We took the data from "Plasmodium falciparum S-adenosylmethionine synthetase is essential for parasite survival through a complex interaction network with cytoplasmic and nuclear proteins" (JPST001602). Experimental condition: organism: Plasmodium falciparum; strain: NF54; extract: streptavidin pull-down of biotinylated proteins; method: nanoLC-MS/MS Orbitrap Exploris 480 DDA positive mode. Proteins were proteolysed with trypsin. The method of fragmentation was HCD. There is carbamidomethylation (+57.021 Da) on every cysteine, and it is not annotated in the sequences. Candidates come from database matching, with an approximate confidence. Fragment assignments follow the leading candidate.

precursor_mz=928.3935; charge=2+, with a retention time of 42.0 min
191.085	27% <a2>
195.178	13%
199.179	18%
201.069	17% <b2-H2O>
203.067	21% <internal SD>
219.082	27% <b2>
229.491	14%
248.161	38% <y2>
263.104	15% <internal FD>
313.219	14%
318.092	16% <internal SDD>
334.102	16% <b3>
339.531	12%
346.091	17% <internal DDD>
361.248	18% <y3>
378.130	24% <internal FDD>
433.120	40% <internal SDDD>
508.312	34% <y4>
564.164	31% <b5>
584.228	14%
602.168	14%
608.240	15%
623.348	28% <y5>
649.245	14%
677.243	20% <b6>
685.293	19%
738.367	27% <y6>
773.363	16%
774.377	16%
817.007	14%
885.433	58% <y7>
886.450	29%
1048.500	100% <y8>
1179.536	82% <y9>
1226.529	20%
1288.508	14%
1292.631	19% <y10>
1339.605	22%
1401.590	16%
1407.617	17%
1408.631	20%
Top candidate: MSDDDLMYFDDFLTK 99%
Modifications: none | Precursor mass error: +1.7 ppm | Share of listed intensity explained: 67% | Bonds covered: 11 of 14